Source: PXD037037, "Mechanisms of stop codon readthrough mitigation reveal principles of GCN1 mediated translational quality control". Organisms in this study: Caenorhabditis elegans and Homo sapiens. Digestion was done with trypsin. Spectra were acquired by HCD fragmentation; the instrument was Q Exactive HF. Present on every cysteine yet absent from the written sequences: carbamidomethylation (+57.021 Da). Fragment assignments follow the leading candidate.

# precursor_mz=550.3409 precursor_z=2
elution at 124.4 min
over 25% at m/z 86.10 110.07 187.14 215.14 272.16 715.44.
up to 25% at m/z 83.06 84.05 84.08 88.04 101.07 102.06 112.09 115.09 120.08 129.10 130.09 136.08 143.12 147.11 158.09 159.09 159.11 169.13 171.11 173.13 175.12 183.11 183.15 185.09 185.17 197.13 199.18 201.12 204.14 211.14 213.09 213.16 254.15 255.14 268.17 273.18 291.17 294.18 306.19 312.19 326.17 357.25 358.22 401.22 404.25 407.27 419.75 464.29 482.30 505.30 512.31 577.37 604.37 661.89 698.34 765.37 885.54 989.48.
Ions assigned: y(1) = 147.11, y(2) = 204.14, y(3) = 291.17, y(4) = 404.25, y(5) = 505.30, y(7) = 715.44, y(7)(2+) = 358.22, y(9) = 885.54, b(2) = 215.14, b(3) = 272.16, b(5) = 482.30, y(1)-H2O = 129.10, y(1)-NH3 = 130.09, b(2)-H2O = 197.13, b(3)-H2O = 254.15, b(5)-H2O = 464.29, b(6)-H2O = 577.37, a(2) = 187.14, internal LG-CO = 143.12, internal LG = 171.11, internal IS-CO = 173.13, internal IS-H2O = 183.11, internal LP-CO = 183.15, internal IS = 201.12, internal LP = 211.14, internal GLP = 268.17, internal PLT-H2O = 294.18, internal PLT = 312.19, internal PLTIS = 512.31, imm K-NH3 = 84.08, imm L/I = 86.10
Putative peptide: TLGLPLTISGK
Match confidence: very strong
PTMs: none
Chemical formula: C50H90N12O15
Bonds covered: 9 of 10
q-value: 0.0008
Source protein: Vitellogenin-2 (vit-2, P05690)
Location: 837-847
Species: Caenorhabditis elegans
Cleavage: one end was not made by the enzyme